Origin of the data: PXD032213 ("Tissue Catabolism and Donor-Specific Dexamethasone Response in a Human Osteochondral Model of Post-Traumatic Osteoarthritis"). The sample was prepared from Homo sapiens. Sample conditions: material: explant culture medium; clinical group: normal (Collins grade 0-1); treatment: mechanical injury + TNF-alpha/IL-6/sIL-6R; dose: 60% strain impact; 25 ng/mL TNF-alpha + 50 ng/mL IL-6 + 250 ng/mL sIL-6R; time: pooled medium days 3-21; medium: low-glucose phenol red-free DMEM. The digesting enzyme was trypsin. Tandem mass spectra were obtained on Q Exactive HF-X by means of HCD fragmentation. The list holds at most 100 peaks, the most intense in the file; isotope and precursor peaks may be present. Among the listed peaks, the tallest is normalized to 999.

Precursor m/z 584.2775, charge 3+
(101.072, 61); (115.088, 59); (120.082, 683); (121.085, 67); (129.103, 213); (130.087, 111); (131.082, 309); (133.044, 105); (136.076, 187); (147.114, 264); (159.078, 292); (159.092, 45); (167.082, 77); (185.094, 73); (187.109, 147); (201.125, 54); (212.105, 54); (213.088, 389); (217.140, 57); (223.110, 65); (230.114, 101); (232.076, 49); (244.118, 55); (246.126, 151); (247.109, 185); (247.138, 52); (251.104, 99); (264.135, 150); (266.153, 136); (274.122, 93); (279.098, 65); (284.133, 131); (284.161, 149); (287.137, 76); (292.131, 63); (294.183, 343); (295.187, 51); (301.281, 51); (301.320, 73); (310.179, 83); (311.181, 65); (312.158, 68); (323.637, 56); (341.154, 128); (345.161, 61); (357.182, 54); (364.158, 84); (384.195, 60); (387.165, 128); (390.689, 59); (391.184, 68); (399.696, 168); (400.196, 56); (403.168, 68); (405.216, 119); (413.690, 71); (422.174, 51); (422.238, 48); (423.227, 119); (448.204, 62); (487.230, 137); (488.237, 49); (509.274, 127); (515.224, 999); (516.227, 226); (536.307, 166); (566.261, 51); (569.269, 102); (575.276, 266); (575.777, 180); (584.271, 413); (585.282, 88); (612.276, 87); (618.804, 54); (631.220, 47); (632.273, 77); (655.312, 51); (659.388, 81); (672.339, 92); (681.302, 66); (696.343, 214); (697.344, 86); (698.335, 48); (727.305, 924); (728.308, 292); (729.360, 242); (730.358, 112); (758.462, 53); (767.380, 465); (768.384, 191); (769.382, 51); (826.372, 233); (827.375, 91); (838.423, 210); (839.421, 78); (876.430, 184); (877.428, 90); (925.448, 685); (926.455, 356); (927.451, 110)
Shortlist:
  DRDQPN[Deamidated]VSAAC[Carbamidomethyl]LEFK, probability 99%
PTMs: deamidation on N6 and carbamidomethylation on C11; Chemical formula: C73H115N21O27S; Mass error: +6.5 ppm; Matched intensity: 66%; Bond coverage: 12 of 14; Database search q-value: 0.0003; Protein's organism: Homo sapiens; Neutral mass: 1749.811 Da
Fragment ions: 101.072 imm(Q) | 120.082 imm(F) | 121.085 imm(F) 13C | 129.103 y1-H2O | 130.087 y1-NH3 | 131.082 internal SA-CO | 133.044 imm(C(cam)) | 147.114 y1 | 159.078 internal SA | 185.094 internal PN[Deamidated]-CO | 187.109 internal VS | 212.105 internal SAA-H2O | 213.088 internal PN[Deamidated] | 230.114 internal SAA | 232.076 internal AC[Carbamidomethyl] | 274.122 internal C[Carbamidomethyl]L | 294.183 y2 | 295.187 y2 13C | 312.158 internal PN[Deamidated]V | 345.161 internal AC[Carbamidomethyl]L | 364.158 b6++ | 384.195 y6++ | 387.165 b3 | 400.196 internal RDQ | 403.168 internal C[Carbamidomethyl]LE | 405.216 y3-H2O | 413.690 b7++ | 423.227 y3 | 448.204 b8-H2O++ | 487.230 a4 | 488.237 a4 13C | 515.224 b4 | 516.227 b4 13C | 536.307 y4 | 612.276 b5 | 618.804 y11++ | 696.343 y5 | 697.344 y5 13C | 727.305 b6 | 728.308 b6 13C | 767.380 y6 | 768.384 y6 13C | 769.382 y6 13C2 | 826.372 b7 | 827.375 b7 13C | 838.423 y7 | 839.421 y7 13C | 925.448 y8 | 926.455 y8 13C | 927.451 y8 13C2